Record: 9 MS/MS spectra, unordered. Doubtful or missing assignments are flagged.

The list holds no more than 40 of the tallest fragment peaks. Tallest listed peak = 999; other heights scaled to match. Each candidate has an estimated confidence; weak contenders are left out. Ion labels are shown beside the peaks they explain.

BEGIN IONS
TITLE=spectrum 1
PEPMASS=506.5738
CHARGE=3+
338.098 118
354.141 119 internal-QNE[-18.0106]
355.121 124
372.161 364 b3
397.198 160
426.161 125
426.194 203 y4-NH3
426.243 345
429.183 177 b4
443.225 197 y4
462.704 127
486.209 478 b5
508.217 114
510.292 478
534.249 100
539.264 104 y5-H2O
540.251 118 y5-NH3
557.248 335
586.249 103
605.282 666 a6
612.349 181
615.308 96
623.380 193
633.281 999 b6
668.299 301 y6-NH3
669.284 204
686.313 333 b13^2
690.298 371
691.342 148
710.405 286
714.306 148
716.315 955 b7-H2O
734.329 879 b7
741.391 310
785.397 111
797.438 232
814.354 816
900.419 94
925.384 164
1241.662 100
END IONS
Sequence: AHYGGFTVQNE[-18.0106]ANK (80%)
Measured neutral mass: 1516.700 Da

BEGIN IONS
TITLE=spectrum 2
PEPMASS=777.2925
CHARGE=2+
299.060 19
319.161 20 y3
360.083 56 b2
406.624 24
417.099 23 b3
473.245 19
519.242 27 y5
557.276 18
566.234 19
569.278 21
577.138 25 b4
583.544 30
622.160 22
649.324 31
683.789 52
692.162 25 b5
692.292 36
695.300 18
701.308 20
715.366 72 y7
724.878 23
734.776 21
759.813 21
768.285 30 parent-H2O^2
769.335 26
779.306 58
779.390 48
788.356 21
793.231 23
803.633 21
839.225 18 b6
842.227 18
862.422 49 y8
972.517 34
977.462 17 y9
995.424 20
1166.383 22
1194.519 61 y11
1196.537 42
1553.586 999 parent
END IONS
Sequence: C[+119.0041]HGC[+57.0215]DFPVEAGDK (85%)
Mass error: -2.6 ppm | Cleavages seen: 7 of 12 | Protein: LIM domain-binding protein 3 (LDB3, O75112) | Protein's organism: Homo sapiens | Measured neutral mass: 1552.570 Da

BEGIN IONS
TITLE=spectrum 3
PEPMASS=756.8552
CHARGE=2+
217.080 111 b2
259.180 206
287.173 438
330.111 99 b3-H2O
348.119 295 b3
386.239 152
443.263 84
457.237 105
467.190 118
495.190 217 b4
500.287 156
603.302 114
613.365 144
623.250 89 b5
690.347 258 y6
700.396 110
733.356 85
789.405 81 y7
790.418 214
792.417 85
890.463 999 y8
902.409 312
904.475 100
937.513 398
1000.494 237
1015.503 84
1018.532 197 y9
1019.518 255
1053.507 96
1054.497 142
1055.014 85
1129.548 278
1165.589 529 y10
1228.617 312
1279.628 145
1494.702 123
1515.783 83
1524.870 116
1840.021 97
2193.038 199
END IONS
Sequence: TDMFQTVD[-18.0106]LFEGK (50%) or TDMFQTVDLFE[-18.0106]GK (35%)
Protein: Transgelin (TAGLN, Q01995) | Protein's organism: Homo sapiens | Measured neutral mass: 1511.696 Da

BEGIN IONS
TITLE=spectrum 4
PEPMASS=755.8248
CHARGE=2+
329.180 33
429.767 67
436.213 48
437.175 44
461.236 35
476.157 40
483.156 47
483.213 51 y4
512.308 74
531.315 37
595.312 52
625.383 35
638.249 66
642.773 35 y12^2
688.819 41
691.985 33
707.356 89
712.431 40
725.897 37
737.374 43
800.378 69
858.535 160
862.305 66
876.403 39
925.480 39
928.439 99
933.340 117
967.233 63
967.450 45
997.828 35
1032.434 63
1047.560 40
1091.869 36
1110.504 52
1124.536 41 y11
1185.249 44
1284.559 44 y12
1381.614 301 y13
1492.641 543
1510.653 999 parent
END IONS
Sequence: EPC[+57.0215]GGLEDAVNEAK with a sodium ion in place of a proton (+21.982 Da) (unlocalised) (40%)
Measured neutral mass: 1509.635 Da

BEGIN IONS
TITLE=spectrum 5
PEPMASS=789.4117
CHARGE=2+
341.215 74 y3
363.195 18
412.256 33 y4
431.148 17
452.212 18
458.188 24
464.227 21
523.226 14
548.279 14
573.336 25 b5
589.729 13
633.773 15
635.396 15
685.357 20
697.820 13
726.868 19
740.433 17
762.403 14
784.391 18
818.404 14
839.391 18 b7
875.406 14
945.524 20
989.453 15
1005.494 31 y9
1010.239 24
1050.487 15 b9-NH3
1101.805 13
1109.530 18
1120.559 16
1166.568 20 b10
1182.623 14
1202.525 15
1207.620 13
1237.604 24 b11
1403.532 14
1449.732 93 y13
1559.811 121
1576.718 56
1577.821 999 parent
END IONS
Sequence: KPFSIEDVEVAPPK with a sodium ion in place of a proton (+21.982 Da) (unlocalised) (40%)
Measured neutral mass: 1576.809 Da

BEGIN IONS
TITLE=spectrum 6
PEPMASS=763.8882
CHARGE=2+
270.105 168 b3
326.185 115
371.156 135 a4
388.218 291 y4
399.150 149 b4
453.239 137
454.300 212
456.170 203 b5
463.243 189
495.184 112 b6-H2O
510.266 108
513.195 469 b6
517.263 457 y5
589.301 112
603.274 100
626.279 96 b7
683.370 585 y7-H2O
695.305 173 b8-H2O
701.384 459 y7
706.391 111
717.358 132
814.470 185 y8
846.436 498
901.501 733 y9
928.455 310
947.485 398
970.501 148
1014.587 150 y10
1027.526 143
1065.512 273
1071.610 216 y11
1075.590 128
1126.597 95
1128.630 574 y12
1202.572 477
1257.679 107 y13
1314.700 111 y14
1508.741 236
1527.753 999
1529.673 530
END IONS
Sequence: [+26.0157]-DAGEGGLSLAIEGPSK (90%)
Mass error: -0.4 ppm | Cleavages seen: 10 of 15 | Protein: Filamin-A (FLNA, P21333) | Protein's organism: Homo sapiens | Measured neutral mass: 1525.762 Da

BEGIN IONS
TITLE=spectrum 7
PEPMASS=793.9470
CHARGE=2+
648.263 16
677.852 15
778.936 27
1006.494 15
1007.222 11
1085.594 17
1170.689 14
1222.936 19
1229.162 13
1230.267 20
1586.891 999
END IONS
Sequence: none found
Measured neutral mass: 1585.879 Da

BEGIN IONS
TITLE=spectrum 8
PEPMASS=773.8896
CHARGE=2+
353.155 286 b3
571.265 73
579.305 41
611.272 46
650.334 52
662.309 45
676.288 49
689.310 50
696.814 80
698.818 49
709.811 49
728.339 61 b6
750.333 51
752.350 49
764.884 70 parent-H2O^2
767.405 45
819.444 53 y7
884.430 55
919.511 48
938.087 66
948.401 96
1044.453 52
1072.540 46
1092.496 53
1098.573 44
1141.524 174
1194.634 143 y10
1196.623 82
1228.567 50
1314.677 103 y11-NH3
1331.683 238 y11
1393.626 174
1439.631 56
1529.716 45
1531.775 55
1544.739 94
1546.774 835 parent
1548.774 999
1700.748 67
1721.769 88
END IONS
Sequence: SQHP[+15.9949]YVLTEDTLK (40%)
Measured neutral mass: 1545.765 Da

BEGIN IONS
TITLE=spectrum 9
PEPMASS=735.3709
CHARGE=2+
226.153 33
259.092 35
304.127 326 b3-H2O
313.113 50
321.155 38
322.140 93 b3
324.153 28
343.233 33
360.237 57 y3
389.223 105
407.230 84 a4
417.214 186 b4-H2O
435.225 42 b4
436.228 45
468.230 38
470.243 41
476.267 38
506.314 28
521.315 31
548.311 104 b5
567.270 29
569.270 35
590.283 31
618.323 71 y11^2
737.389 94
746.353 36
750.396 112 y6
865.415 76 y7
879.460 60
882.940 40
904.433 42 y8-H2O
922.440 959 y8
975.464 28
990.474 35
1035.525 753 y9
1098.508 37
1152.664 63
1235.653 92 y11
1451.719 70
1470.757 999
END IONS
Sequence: SFSIIGDFQN[+0.9840]GKR (95%)
Mass error: -2.6 ppm | Cleavages seen: 7 of 12 | Protein: von Willebrand factor (VWF, P04275) | Protein's organism: Homo sapiens | Measured neutral mass: 1468.727 Da

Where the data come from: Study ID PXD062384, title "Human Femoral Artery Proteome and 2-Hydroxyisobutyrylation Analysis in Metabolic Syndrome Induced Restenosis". Species sampled: Homo sapiens. The study examines how metabolic syndrome relates to restenosis after stenting in peripheral arterial disease, profiling the proteome and lysine 2-hydroxyisobutyrylation (Khib) in human femoral artery tissue. Whole-proteome and Khib-modified peptide analyses were performed on restenotic vessels from patients with and without metabolic syndrome. The proteins underwent trypsin digestion. Measured on timsTOF Pro. The software merged each recognised isotope cluster into one peak at charge 1.